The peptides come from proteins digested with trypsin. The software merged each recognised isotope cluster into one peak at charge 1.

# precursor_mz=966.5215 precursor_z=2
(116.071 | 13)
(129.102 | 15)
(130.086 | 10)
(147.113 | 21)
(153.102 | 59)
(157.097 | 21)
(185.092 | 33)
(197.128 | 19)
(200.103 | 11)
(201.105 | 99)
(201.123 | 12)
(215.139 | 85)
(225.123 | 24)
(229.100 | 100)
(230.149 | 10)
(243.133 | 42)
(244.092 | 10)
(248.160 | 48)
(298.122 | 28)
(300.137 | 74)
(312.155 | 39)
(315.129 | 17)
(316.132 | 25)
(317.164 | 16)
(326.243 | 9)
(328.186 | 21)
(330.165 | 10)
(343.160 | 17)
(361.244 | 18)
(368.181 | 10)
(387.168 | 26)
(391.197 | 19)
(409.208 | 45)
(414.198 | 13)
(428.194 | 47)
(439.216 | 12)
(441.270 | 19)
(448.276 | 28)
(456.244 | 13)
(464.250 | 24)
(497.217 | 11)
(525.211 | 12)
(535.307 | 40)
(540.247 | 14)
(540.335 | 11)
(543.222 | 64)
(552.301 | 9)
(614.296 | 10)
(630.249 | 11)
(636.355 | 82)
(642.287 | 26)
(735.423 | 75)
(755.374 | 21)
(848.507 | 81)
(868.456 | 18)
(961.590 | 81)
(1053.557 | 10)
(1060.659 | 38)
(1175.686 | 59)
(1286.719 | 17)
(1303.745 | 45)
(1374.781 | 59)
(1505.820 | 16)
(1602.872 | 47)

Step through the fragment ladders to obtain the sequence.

Precursor at m/z 966.5215 and 2+, hence neutral mass 1931.028 Da.

y series, read from the C-terminus, beginning at water plus a proton (19.018):
y1 147.113: +128.095 = K
y2 248.160: +101.047 = T
y3 361.244: +113.084 = L/I
y4 448.276: +87.032 = S
y5 535.307: +87.031 = S
y6 636.355: +101.048 = T
y7 735.423: +99.068 = V
y8 848.507: +113.084 = L/I
y9 961.590: +113.083 = L/I
y10 1060.659: +99.069 = V
y11 1175.686: +115.027 = D
y12 1303.745: +128.059 = Q
y13 1374.781: +71.036 = A
y14 1505.820: +131.039 = M
y15 1602.872: +97.052 = P
MH+ minus the last y ion: 329.16 = a gap of unknown composition

b series from the N-terminal end, starting value H+ (1.007):
b2 243.133: +242.126 = a gap that may be E + L/I, or K + N (this step gives no order)
b3 330.165: +87.032 = S

From these steps alone: [gap 242.126]SPMAQDVLLVTSSLTK. Read L as L or I.

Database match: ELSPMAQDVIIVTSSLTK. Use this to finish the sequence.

Gap 242.126 -> EL (242.127)
Whole peptide: calculated 1931.029 Da, measured 1931.028.

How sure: very high
Fragment matches: [(147.113, "y(1)"), (248.160, "y(2)"), (361.244, "y(3)"), (448.276, "y(4)"), (535.307, "y(5)"), (636.355, "y(6)"), (735.423, "y(7)"), (848.507, "y(8)"), (961.590, "y(9)"), (1060.659, "y(10)"), (1175.686, "y(11)"), (1303.745, "y(12)"), (1374.781, "y(13)"), (1505.820, "y(14)"), (1602.872, "y(15)"), (243.133, "b(2)"), (330.165, "b(3)"), (129.102, "y(1)-H2O"), (130.086, "y(1)-NH3"), (230.149, "y(2)-H2O"), (1286.719, "y(12)-NH3"), (225.123, "b(2)-H2O"), (312.155, "b(3)-H2O"), (409.208, "b(4)-H2O"), (540.247, "b(5)-H2O"), (215.139, "a(2)"), (157.097, "int. SP-CO"), (185.092, "int. SP"), (200.103, "int. AQ"), (201.105, "int. PM-CO"), (201.123, "int. LS"), (229.100, "int. PM"), (244.092, "int. QD"), (298.122, "int. SPM-H2O"), (300.137, "int. PMA"), (315.129, "int. AQD"), (316.132, "int. SPM"), (326.243, "int. VII"), (328.186, "int. DVI"), (343.160, "int. QDV"), (387.168, "int. SPMA"), (414.198, "int. AQDV"), (428.194, "int. PMAQ"), (441.270, "int. DVII"), (456.244, "int. QDVI"), (543.222, "int. PMAQD"), (642.287, "int. PMAQDV")]